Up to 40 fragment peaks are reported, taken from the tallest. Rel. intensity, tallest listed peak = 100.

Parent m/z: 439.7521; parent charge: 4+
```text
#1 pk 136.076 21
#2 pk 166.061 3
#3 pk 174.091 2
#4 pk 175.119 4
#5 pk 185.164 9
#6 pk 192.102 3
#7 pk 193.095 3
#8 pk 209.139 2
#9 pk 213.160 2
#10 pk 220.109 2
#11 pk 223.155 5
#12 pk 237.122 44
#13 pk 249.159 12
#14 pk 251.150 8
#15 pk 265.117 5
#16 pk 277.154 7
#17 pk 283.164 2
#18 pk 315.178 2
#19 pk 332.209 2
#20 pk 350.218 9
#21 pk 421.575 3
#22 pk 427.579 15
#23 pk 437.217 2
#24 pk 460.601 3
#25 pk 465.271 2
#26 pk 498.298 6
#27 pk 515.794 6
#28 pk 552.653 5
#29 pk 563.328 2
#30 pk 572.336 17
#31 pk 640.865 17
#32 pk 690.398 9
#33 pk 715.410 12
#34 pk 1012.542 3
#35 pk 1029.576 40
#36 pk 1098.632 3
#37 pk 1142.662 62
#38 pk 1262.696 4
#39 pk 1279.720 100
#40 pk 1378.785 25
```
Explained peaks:
175.119,y1 +R
715.410,y6
1029.576,y9 +TGR
1142.662,y10 +L
1279.720,y11 +H
1378.785,y12 +V
265.117,b2 +TY
1012.542,y9-NH3
563.328,y10-NH3++
1262.696,y11-NH3
237.122,a2
185.164,int LV-CO
213.160,int LV
223.155,int HL-CO
249.159,int YL-CO
251.150,int HL
277.154,int YL
315.178,int TGR
350.218,int LVH
136.076,immonium Y
Best hit: TYLVHLTGRPTTQLR
Confidence: high, 99%
Close rivals: none in contention
Modified residues: none
Elemental formula: C78H130N24O22
Monoisotopic mass: 1754.9792 Da
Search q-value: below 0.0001
Organism: Sordaria macrospora
Order not shown by the fragments: T1-Y2, T7-R9, P10-L14

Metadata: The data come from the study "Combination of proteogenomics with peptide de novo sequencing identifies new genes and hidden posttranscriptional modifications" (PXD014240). Species: Sordaria macrospora. The digestion used trypsin.